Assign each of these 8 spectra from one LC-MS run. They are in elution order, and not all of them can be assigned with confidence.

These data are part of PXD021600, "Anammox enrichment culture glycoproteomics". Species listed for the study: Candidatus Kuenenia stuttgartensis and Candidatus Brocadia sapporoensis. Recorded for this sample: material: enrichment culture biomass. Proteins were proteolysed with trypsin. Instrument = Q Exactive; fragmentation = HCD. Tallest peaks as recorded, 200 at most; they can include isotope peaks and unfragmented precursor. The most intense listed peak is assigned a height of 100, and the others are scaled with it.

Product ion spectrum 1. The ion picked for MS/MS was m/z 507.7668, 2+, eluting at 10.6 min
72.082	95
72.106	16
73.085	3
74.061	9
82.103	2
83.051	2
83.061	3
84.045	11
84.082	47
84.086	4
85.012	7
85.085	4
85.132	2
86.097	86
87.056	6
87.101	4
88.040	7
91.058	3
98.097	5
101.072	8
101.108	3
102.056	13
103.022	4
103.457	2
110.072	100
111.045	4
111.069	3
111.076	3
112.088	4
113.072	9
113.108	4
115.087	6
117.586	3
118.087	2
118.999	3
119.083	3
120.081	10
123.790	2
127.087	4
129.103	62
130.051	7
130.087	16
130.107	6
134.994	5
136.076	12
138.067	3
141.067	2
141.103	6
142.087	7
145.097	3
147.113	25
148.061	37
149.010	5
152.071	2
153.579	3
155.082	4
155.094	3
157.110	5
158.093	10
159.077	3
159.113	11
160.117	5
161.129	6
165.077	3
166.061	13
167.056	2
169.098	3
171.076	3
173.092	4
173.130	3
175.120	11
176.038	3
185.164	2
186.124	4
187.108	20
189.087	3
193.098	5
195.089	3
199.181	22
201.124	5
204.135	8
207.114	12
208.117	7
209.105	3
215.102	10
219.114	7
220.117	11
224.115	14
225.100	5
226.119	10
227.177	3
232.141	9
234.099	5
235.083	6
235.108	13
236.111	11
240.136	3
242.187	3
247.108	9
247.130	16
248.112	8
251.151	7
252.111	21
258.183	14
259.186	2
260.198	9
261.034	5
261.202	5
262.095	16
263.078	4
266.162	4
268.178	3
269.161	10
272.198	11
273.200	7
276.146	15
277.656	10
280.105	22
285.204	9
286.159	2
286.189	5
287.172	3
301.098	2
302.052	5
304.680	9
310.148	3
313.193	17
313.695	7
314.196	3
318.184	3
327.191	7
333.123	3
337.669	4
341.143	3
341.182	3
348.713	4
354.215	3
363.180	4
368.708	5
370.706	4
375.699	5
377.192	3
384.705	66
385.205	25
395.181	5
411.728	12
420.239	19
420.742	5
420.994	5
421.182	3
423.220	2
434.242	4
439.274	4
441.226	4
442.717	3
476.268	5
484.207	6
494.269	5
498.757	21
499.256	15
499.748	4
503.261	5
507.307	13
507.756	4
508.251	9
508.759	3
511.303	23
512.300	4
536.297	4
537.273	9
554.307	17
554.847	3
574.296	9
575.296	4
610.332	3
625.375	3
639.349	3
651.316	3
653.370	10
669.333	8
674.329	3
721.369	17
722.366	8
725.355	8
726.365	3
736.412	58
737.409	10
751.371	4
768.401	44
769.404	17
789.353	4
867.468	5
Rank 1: RKPGDVDVE
ID confidence: 95%
Share of listed intensity explained: 28%; Backbone bonds with an ion: 6 of 8; Precursor neutral mass: 1013.519 Da; Cleavage: one end was not made by the enzyme
Peak annotations: 72.082 -> imm V, 384.705 -> b7^2+, 84.082 -> imm K-17, 768.401 -> b7, 148.061 -> y1, 385.205 -> b7^2+ iso1, 498.757 -> p-18^2+, 554.307 -> b5, 769.404 -> b7 iso1, 247.130 -> y2, 499.256 -> p-18^2+ iso1, 102.056 -> imm E, 84.045 -> imm E-18, 653.370 -> b6, 277.656 -> b5^2+, 285.204 -> b2, 88.040 -> imm D, 327.191 -> b6^2+, 130.051 -> y1-18, 484.207 -> int(PGDVD), 375.699 -> b7-18^2+, 867.468 -> b8, 112.088 -> imm R-17, 85.085 -> imm K-17 iso1, 751.371 -> b7-17, 434.242 -> b8^2+, 439.274 -> b4, 536.297 -> b5-18, 73.085 -> imm V iso1, 268.178 -> b2-17, 318.184 -> b6-18^2+, 101.108 -> imm K

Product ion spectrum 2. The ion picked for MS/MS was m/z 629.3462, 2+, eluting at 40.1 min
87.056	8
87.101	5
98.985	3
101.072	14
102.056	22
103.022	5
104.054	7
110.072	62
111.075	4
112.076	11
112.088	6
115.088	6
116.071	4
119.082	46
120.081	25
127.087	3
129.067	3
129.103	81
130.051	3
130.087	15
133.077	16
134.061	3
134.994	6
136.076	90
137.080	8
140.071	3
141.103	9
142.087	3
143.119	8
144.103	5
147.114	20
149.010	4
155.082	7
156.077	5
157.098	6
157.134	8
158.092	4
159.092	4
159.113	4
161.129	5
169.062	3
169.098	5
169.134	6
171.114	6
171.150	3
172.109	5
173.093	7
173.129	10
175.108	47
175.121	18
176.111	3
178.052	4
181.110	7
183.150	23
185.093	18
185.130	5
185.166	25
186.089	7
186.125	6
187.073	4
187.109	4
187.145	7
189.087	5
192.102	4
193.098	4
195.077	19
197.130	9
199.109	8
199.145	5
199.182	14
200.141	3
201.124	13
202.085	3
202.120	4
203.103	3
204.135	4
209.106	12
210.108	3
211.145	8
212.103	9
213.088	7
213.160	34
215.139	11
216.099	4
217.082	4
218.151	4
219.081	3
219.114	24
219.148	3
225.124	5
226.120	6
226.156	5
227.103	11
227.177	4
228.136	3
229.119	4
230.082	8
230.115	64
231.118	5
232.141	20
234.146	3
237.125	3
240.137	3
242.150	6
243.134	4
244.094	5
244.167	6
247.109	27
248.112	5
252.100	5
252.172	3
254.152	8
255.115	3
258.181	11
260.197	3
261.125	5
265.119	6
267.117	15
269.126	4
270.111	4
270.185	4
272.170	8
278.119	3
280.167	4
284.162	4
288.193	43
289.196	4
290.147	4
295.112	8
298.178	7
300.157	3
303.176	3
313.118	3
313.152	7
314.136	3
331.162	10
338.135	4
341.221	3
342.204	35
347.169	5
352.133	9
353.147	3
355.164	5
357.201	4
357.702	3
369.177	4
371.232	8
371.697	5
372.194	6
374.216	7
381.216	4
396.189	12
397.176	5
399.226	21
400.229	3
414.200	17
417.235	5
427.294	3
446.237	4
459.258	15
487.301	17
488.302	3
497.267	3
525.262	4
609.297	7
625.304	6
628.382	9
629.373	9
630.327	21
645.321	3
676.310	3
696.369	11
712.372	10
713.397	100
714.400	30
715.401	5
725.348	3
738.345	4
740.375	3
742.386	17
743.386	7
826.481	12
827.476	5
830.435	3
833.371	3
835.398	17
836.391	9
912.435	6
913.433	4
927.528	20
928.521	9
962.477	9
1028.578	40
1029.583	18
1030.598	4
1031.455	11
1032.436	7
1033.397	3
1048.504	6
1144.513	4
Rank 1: TQTTIPE(me)QGIR
ID confidence: 45%
Other candidates: TQTTIPEQGIR(me) (prob. 10%); something unlisted (prob. 45%)
Localization is not certain.
Precursor neutral mass: 1256.678 Da
Peak annotations, assuming the first: 713.397 -> y6, 230.115 -> b2, 1028.578 -> y9, 714.400 -> y6 iso1, 927.528 -> y8, 1029.583 -> y9 iso1, 175.121 -> y1, 414.200 -> b4-18, 101.072 -> imm Q, 826.481 -> y7, 696.369 -> y6-17, 331.162 -> b3, 212.103 -> b2-18, 213.088 -> b2-17, 313.152 -> b3-18, 112.088 -> imm R-17, 231.118 -> b2 iso1, 715.401 -> y6 iso2, 158.092 -> y1-17, 357.201 -> y6^2+, 202.120 -> a2, 357.702 -> y6^2+ iso1, 314.136 -> b3-17

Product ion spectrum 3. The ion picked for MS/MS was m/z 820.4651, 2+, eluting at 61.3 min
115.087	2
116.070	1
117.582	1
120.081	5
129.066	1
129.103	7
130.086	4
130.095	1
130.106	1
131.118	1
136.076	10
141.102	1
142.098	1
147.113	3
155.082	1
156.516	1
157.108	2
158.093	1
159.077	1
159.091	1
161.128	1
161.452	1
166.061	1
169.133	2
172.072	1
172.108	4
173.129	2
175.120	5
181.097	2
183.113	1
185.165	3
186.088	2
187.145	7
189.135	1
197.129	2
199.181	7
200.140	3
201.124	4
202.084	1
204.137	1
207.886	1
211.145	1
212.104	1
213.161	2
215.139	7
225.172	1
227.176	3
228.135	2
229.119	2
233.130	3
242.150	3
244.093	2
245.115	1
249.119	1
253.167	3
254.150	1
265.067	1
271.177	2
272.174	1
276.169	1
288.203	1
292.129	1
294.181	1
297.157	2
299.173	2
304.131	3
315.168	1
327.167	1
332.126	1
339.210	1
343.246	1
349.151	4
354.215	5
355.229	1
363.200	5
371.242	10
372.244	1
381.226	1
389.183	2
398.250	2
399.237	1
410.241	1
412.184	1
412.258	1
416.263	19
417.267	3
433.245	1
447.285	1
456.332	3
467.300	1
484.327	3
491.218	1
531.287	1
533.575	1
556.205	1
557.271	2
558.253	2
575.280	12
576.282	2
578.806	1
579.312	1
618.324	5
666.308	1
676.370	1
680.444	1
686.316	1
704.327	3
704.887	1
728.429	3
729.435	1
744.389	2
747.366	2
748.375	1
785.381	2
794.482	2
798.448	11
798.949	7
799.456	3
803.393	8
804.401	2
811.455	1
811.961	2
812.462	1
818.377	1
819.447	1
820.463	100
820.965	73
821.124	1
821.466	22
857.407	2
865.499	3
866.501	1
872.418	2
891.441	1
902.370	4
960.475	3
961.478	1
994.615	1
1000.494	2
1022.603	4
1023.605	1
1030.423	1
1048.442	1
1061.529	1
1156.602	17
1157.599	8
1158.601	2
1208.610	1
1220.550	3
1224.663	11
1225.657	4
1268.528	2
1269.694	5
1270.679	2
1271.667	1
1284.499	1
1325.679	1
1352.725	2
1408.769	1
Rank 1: TLRLPVNVESDQVR(me)
ID confidence: 75%
Other candidates: something unlisted (prob. 25%)
Precursor neutral mass: 1638.916 Da
Peak annotations: 820.463 -> p^2+, 820.965 -> p^2+ iso1, 821.466 -> p^2+ iso2, 416.263 -> y3, 1156.602 -> y10, 1224.663 -> b11, 371.242 -> b3, 1157.599 -> y10 iso1, 215.139 -> b2, 187.145 -> a2, 354.215 -> b3-17, 618.324 -> y5, 1269.694 -> y11, 1022.603 -> b9, 1225.657 -> b11 iso1, 172.108 -> y1-17, 960.475 -> y8, 484.327 -> b4, 417.267 -> y3 iso1, 456.332 -> a4, 794.482 -> b7, 1158.601 -> y10 iso2, 271.177 -> y2-17, 1352.725 -> b12, 398.250 -> y3-18, 811.961 -> p-17^2+, 197.129 -> b2-18, 747.366 -> y6, 372.244 -> b3 iso1, 704.887 -> y12-17^2+, 811.455 -> p-18^2+, 961.478 -> y8 iso1, 1023.605 -> b9 iso1, 680.444 -> b6, 410.241 -> int(PVNV), 189.135 -> y1, 288.203 -> y2, 994.615 -> a9, 467.300 -> b4-17, 578.806 -> y10^2+, 531.287 -> y4, 579.312 -> y10^2+ iso1, 812.462 -> p-17^2+ iso1, 748.375 -> y6 iso1, 399.237 -> y3-17, 343.246 -> a3, 1408.769 -> y12-17, 447.285 -> b8^2+

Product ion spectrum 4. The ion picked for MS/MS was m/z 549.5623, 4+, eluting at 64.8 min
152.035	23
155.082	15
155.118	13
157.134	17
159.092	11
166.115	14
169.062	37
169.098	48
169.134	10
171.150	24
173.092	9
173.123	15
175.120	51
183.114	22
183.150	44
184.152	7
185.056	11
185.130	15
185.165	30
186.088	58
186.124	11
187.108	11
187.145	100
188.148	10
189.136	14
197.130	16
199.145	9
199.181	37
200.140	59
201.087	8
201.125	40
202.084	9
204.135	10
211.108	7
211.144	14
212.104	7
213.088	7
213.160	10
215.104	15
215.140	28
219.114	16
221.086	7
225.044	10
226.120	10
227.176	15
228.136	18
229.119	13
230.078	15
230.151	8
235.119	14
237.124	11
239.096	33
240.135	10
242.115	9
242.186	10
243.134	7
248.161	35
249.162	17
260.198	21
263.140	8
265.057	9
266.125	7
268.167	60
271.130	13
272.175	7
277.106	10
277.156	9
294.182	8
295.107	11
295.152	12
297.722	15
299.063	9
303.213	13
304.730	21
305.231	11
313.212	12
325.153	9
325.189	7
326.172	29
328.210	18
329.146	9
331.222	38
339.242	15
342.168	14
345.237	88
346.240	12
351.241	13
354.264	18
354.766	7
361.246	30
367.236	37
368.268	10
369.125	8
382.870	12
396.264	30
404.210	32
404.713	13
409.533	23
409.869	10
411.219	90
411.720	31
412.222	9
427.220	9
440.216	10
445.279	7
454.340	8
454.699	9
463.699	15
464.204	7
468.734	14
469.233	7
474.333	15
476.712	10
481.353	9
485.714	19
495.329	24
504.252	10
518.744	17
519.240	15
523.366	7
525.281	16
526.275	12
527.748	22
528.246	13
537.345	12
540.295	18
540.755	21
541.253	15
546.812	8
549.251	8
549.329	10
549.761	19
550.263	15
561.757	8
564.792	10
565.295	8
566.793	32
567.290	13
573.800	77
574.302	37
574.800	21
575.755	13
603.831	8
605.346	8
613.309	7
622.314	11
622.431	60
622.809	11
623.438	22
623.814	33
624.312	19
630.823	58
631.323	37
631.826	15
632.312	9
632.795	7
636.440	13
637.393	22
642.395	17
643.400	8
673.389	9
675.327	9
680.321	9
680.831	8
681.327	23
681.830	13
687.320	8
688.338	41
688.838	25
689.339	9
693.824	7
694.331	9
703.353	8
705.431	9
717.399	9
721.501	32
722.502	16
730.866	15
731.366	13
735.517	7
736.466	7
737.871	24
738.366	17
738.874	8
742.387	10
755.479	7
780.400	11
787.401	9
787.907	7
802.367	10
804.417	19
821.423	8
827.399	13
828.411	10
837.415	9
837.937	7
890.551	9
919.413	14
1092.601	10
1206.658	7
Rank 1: LLKPAVVVDNPLDTYPDR(me)R
ID confidence: 65%
Other candidates: LLKPAVVVDNPLDTYPD(me)RR (prob. 5%); LLKPAVVVDNPLDTYPDRR(me) (prob. 5%); something unlisted (prob. 25%)
Localization is not certain.
Precursor neutral mass: 2194.220 Da
Peak annotations, assuming the first: 411.219 -> y6^2+, 345.237 -> y2, 573.800 -> y9^2+, 622.431 -> b6, 268.167 -> int(PAV), 630.823 -> y10^2+, 175.120 -> y1, 688.338 -> y11^2+, 367.236 -> int(PAVV), 631.323 -> y10^2+ iso1, 199.181 -> a2, 574.302 -> y9^2+ iso1, 721.501 -> b7, 411.720 -> y6^2+ iso1, 396.264 -> int(KPAV), 326.172 -> int(PLD), 688.838 -> y11^2+ iso1, 737.871 -> y12^2+, 623.438 -> b6 iso1, 574.800 -> y9^2+ iso2, 328.210 -> y2-17, 540.295 -> y4-17, 738.366 -> y12^2+ iso1, 722.502 -> b7 iso1, 631.826 -> y10^2+ iso2, 339.242 -> int(LKP), 227.176 -> b2, 173.123 -> y2^2+, 468.734 -> y7^2+, 382.870 -> y9^3+, 346.240 -> y2 iso1, 622.314 -> y10-17^2+, 564.792 -> y9-18^2+, 440.216 -> int(DNPL), 169.134 -> b3-18^2+, 689.339 -> y11^2+ iso2, 412.222 -> y6^2+ iso2, 787.401 -> y13^2+, 329.146 -> int(VDN), 427.220 -> int(PLDT), 821.423 -> y6, 565.295 -> y9-18^2+ iso1, 703.353 -> y5-17, 738.874 -> y12^2+ iso2, 469.233 -> y7^2+ iso1, 325.189 -> int(NPL), 787.907 -> y13^2+ iso1, 523.366 -> b5

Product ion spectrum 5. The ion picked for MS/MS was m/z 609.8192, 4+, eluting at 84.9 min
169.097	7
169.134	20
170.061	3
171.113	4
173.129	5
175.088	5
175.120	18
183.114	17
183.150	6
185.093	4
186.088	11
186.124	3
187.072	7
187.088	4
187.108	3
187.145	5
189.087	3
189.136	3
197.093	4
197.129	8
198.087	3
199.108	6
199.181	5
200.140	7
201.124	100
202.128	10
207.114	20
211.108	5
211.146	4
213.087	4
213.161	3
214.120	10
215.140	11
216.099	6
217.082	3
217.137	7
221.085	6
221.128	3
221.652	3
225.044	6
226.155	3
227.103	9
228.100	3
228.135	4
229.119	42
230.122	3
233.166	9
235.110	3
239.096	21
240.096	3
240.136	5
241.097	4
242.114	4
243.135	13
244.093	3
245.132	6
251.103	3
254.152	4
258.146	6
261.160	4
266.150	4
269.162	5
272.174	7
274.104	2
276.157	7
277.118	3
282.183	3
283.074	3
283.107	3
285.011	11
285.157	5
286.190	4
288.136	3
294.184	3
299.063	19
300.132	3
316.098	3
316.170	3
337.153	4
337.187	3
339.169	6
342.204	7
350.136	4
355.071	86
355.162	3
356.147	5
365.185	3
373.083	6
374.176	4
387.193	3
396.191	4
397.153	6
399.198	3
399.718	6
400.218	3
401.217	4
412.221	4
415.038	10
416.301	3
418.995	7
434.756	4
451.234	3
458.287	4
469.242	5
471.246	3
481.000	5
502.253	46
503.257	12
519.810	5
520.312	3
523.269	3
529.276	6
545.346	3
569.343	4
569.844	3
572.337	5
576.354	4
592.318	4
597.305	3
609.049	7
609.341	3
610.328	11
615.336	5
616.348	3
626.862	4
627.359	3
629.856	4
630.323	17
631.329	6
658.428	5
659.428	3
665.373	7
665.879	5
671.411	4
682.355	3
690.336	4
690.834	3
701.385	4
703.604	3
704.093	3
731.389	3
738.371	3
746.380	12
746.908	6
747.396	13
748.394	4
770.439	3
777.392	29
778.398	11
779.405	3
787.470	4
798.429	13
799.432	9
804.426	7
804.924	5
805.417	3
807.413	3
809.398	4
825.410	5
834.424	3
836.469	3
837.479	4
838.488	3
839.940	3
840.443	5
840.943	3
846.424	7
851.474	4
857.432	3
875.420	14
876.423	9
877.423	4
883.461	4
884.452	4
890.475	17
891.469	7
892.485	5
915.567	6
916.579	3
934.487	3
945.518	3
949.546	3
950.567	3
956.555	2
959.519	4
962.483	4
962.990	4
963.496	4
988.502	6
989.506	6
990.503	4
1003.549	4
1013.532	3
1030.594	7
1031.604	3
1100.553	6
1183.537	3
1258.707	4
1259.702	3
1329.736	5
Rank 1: VNANIGTSADYADIDKELEKLR at M+1
ID confidence: 85%
Other candidates: something unlisted (prob. 15%)
Share of listed intensity explained: 12%; Backbone bonds with an ion: 18 of 21; Precursor neutral mass: 2435.248 Da (M+1 peak)
Peak annotations: 175.120 -> y1, 214.120 -> b2, 804.426 -> y13^2+, 1030.594 -> y8, 200.140 -> y3-17^2+, 665.373 -> y11^2+, 915.567 -> y7, 746.908 -> y12^2+, 572.337 -> y9^2+, 658.428 -> y5, 804.924 -> y13^2+ iso1, 665.879 -> y11^2+ iso1, 285.157 -> b3, 840.443 -> y14^2+ iso1, 1329.736 -> y11, 629.856 -> y10^2+, 787.470 -> y6, 1258.707 -> y10, 962.990 -> y17^2+ iso1, 963.496 -> y17^2+ iso2, 883.461 -> y15^2+, 197.093 -> b2-17, 458.287 -> y7^2+, 962.483 -> y17^2+, 416.301 -> y3, 839.940 -> y14^2+, 1259.702 -> y10 iso1, 1031.604 -> y8 iso1, 399.198 -> b4, 770.439 -> y6-17, 840.943 -> y14^2+ iso2, 186.124 -> a2, 659.428 -> y5 iso1, 545.346 -> y4

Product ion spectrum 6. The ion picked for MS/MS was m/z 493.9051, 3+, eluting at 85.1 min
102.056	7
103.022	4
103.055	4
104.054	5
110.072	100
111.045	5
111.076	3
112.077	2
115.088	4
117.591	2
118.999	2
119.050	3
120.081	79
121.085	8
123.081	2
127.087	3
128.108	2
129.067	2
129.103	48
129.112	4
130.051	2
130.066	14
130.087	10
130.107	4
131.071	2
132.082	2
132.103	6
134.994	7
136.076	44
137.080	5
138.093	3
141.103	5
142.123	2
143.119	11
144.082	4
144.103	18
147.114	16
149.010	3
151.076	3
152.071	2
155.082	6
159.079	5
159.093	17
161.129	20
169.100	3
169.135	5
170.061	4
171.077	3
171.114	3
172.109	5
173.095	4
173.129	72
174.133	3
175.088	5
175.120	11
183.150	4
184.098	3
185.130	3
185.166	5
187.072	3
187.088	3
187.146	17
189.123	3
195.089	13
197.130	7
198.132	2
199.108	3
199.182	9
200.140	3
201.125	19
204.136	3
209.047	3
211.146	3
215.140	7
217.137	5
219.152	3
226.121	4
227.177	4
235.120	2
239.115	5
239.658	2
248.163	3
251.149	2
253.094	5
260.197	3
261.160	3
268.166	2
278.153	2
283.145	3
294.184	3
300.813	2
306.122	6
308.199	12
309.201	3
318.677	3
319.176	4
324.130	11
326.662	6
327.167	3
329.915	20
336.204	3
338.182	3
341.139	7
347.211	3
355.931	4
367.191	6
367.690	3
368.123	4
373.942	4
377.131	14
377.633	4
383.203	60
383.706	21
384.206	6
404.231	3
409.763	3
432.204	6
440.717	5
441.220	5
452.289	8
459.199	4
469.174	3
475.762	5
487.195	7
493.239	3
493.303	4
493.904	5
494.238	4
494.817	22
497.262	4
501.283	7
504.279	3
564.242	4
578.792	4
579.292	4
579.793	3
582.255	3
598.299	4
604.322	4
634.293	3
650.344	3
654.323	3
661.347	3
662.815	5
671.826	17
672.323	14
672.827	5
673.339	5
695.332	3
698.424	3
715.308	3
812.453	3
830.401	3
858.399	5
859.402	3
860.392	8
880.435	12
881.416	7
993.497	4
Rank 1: unidentified
Precursor neutral mass: 1478.693 Da

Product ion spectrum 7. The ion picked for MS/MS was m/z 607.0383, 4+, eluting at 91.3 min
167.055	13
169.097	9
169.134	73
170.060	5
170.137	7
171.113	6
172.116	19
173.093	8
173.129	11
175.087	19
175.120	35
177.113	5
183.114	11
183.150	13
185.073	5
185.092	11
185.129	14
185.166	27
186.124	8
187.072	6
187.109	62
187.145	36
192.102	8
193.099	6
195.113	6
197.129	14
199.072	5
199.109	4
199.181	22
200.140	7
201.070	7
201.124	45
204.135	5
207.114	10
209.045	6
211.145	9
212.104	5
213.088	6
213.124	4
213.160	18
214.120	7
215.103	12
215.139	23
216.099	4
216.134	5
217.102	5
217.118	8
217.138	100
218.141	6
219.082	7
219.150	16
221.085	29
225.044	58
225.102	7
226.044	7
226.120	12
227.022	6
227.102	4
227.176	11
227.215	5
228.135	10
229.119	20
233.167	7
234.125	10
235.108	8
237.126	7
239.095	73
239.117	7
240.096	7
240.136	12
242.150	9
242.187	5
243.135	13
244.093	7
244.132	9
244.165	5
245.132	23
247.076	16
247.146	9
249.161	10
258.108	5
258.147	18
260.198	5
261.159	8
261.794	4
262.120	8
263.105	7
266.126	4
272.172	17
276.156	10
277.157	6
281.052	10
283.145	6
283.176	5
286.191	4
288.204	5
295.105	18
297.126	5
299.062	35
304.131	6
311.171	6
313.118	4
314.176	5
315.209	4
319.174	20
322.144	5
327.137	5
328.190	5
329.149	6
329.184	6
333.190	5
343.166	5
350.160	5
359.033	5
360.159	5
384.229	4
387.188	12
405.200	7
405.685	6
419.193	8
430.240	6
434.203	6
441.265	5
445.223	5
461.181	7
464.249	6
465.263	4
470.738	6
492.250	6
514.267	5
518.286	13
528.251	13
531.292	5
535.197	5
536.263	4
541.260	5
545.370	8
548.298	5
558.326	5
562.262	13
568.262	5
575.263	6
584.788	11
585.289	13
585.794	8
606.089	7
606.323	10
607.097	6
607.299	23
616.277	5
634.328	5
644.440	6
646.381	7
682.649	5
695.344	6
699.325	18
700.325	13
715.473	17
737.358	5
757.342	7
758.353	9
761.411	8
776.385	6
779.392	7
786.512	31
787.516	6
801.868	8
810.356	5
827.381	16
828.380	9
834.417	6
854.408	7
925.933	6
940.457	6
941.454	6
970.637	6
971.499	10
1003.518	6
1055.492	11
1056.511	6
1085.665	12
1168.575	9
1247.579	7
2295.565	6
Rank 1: IMDVNFTSHMEDELDKIEEK at M+2
ID confidence: 98%
Share of listed intensity explained: 12%; Backbone bonds with an ion: 12 of 19; From protein: DNA topoisomerase 1 (topA, Q1PYZ6); Taxon: Kuenenia stuttgartiensis; Precursor neutral mass: 2424.124 Da (M+2 peak)
Peak annotations: 217.138 -> a2, 245.132 -> b2, 258.147 -> y2-18, 518.286 -> y4, 387.188 -> y3-18, 276.156 -> y2, 758.353 -> y12^2+, 761.411 -> y6, 801.868 -> y13^2+, 1247.579 -> y10, 405.200 -> y3, 646.381 -> y5, 925.933 -> y15^2+, 218.141 -> a2 iso1, 1003.518 -> y8, 360.159 -> b3, 216.134 -> y5^3+

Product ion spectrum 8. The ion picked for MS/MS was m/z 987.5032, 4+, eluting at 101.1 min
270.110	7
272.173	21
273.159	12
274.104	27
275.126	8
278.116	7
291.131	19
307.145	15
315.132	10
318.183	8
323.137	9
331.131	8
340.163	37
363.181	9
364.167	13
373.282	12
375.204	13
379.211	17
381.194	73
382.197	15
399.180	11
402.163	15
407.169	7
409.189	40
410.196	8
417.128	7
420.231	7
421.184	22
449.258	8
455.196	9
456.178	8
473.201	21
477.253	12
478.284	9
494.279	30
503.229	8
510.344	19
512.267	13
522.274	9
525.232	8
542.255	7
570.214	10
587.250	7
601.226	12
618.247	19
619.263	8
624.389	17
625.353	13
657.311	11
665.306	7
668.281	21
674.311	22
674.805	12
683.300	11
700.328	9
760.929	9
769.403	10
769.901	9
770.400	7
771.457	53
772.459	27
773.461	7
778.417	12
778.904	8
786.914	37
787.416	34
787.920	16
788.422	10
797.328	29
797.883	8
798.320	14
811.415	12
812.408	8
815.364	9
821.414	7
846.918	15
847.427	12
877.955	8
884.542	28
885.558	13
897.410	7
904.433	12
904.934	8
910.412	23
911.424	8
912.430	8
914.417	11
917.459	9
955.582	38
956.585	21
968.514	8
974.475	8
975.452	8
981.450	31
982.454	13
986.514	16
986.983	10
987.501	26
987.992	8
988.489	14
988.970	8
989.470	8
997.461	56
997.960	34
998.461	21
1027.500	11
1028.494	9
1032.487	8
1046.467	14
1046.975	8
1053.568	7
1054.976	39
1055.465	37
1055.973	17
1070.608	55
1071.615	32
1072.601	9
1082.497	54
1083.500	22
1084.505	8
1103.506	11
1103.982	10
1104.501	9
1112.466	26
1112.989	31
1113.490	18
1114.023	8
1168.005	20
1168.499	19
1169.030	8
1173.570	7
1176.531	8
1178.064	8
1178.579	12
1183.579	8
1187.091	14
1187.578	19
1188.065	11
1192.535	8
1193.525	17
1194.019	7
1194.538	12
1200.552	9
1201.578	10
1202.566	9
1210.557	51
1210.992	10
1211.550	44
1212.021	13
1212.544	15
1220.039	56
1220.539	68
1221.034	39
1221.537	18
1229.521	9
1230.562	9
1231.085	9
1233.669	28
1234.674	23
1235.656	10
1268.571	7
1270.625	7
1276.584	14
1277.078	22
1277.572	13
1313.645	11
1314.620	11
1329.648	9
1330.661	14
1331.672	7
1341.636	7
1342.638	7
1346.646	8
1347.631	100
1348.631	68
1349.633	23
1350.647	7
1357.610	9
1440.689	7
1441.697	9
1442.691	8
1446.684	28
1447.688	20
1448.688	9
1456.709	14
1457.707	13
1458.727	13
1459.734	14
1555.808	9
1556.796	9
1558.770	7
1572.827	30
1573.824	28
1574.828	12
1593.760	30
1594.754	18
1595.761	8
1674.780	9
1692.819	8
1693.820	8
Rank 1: SADQANLDVLKDADKGIVDTSSEPQNYDAIFNHLLK at M+2
ID confidence: 90%
Share of listed intensity explained: 34%; Backbone bonds with an ion: 21 of 35; From protein: Chaperone protein HtpG (HtpG, Q1PZN3); Taxon: Kuenenia stuttgartiensis; Precursor neutral mass: 3945.984 Da (M+2 peak)
Peak annotations: 1347.631 -> b26-18^2+, 997.461 -> b28^3+, 1070.608 -> y9, 771.457 -> y6, 955.582 -> y8, 340.163 -> int(PQN), 786.914 -> y13^2+, 787.416 -> y13^2+ iso1, 1071.615 -> y9 iso1, 1572.827 -> y13, 884.542 -> y7, 1573.824 -> y13 iso1, 1233.669 -> y10, 772.459 -> y6 iso1, 274.104 -> b3, 1234.674 -> y10 iso1, 956.585 -> y8 iso1, 473.201 -> b5, 510.344 -> y4, 624.389 -> y5, 787.920 -> y13^2+ iso2, 402.163 -> b4, 1459.734 -> y26^2+, 1456.709 -> b14, 1187.091 -> b23^2+, 1330.661 -> y11-17, 798.320 -> b8-17, 1457.707 -> b14 iso1, 512.267 -> int(IFNH), 375.204 -> int(IFN), 1574.828 -> y13 iso2, 373.282 -> y3, 778.417 -> y13-17^2+, 399.180 -> int(FNH), 914.417 -> b9, 683.300 -> b7-17, 1027.500 -> b10, 570.214 -> b6-17, 315.132 -> int(ADQ), 788.422 -> y13^2+ iso3, 700.328 -> b7, 1555.808 -> y13-17, 1329.648 -> y24-17^2+, 815.364 -> b8, 478.284 -> y8^2+, 455.196 -> b5-18, 812.408 -> b16-18^2+, 456.178 -> b5-17, 1178.064 -> b23-18^2+, 503.229 -> int(PQNY), 877.955 -> b17^2+, 1114.023 -> b22-17^2+, 1331.672 -> y11-17 iso1, 897.410 -> b9-17, 773.461 -> y6 iso2, 1270.625 -> b12, 587.250 -> b6, 1053.568 -> y9-17, 821.414 -> b16^2+